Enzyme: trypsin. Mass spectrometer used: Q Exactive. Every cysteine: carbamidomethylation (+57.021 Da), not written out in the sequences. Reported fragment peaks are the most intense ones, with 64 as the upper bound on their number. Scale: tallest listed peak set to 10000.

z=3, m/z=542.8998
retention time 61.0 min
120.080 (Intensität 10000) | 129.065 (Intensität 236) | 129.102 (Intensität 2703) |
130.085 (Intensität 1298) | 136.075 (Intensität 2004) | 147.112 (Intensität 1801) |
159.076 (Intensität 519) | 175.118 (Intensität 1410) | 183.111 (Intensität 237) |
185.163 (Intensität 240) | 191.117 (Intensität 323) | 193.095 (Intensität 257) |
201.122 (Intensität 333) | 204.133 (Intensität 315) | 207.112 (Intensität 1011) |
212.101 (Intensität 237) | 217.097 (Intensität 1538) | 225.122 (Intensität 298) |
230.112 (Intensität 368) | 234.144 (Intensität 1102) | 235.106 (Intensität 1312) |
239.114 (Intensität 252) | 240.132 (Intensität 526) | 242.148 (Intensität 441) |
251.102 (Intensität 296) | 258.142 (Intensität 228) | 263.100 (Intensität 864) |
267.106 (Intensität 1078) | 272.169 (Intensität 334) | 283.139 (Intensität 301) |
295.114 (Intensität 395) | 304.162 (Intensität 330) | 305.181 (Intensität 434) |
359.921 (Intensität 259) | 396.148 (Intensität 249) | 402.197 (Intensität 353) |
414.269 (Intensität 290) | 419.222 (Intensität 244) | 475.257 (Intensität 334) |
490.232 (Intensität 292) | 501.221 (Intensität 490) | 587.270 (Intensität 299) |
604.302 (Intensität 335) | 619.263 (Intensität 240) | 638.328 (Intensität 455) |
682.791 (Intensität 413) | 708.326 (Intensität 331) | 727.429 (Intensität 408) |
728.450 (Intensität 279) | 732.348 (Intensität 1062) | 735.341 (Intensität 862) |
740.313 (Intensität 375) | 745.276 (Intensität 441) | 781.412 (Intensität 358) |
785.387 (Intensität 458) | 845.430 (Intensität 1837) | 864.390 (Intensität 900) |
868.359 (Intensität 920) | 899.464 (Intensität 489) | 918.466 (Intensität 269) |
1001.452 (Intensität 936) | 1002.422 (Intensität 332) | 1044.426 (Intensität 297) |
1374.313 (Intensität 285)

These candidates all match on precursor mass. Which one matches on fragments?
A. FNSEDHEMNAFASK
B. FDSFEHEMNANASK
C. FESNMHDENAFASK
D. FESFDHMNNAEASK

B
b and y ion matches: 4 for A, 12 for B, 4 for C and 7 for D.

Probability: 0.99
Ions assigned: 120.080 is imm. F, 129.102 is y(1)-H2O, 130.085 is y(1)-NH3, 147.112 is y(1), 159.076 is internal AS, 234.144 is y(2), 235.106 is a(2), 239.114 is internal EH-CO, 263.100 is b(2), 267.106 is internal EH, 305.181 is y(3), 396.148 is internal EHE, 402.197 is y(4)-NH3, 419.222 is y(4), 501.221 is y(9)^2+, 587.270 is y(6)-NH3, 604.302 is y(6), 682.791 is y(12)^2+, 735.341 is y(7), 740.313 is y(13)^2+, 745.276 is b(6)-H2O, 864.390 is y(8), 1001.452 is y(9)